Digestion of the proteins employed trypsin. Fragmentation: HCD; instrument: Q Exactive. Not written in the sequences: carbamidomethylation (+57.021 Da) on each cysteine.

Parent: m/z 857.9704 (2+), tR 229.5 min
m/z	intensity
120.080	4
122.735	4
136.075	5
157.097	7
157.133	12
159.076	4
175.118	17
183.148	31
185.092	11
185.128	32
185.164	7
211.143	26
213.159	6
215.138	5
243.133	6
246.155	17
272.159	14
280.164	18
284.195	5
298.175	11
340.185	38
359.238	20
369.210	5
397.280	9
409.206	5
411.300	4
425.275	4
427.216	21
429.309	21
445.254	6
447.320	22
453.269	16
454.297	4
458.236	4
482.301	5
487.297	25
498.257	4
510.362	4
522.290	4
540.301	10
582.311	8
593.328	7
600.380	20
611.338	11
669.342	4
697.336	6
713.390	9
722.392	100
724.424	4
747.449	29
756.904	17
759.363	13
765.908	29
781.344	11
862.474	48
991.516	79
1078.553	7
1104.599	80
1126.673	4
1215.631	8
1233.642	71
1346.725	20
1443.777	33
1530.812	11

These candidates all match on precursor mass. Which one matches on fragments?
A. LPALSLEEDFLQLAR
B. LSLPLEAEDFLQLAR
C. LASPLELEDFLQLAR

C
Matches among the b and y ions: 12 for A, 9 for B and 21 for C.

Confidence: 0.99
Fragment annotation: 175.12 -> y1 | 246.16 -> y2 | 359.24 -> y3 | 487.30 -> y4 | 600.38 -> y5 | 747.45 -> y6 | 862.47 -> y7 | 991.52 -> y8 | 1104.60 -> y9 | 1233.64 -> y10 | 1346.73 -> y11 | 1443.78 -> y12 | 722.39 -> y12++ | 1530.81 -> y13 | 765.91 -> y13++ | 185.13 -> b2 | 272.16 -> b3 | 369.21 -> b4 | 482.30 -> b5 | 611.34 -> b6 | 724.42 -> b7 | 1215.63 -> y10-H2O | 713.39 -> y12-H2O++ | 756.90 -> y13-H2O++ | 593.33 -> b6-H2O | 157.13 -> a2 | 454.30 -> a5 | 157.10 -> internal SP-CO | 159.08 -> internal AS | 183.15 -> internal PL-CO | 185.09 -> internal SP | 211.14 -> internal PL | 215.14 -> internal LE-CO | 243.13 -> internal LE | 280.16 -> internal SPL-H2O | 298.18 -> internal SPL | 340.19 -> internal PLE | 427.22 -> internal SPLE | 453.27 -> internal PLEL | 582.31 -> internal PLELE | 697.34 -> internal PLELED | 120.08 -> F immonium